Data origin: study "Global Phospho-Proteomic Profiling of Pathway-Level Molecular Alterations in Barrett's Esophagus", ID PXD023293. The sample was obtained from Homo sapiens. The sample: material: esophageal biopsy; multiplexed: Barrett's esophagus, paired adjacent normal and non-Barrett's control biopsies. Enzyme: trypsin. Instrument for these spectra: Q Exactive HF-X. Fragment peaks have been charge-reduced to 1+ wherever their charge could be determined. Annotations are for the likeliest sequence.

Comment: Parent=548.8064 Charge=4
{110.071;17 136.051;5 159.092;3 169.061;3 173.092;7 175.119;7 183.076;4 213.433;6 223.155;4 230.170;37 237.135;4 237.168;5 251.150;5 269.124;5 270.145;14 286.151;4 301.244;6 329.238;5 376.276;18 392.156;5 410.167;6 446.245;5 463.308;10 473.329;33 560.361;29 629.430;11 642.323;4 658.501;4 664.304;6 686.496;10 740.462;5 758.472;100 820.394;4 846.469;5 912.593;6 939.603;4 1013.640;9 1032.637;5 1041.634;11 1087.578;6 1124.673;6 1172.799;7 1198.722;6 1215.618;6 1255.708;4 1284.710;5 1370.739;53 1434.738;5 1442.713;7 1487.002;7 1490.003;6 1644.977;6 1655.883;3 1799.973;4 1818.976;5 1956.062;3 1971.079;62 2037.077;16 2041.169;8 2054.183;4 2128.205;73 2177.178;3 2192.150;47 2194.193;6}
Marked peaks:
tag ion 230.17
y2²⁺ 237.17
a1 301.24
b1 329.24
y1 376.28
y2 473.33
y3 629.43
a2 658.50
b2 686.50
y4-H2O 740.46
y4 758.47
b4 912.59
a5 1013.64
b5 1041.63
y7-CH4SO 1087.58
b6-CH4SO 1124.67
b7-CH4SO 1255.71
b8-CH4SO 1370.74
b8 1434.74
y10-CH4SO 1442.71
b10-CH4SO 1655.88
y11-CH4SO 1799.97
Possible identities:
#1 (tmt)-VK(tmt)PEEM(ox)MDERPK(tmt) (confidence 0.75)
#2 (tmt)-VK(tmt)PEEMM(ox)DERPK(tmt) (confidence 0.25)
Protein: Apoptotic chromatin condensation inducer in the nucleus (ACIN1, Q9UKV3)
Position in protein: 314-325
Organism: Homo sapiens
Precursor neutral mass: 2191.196 Da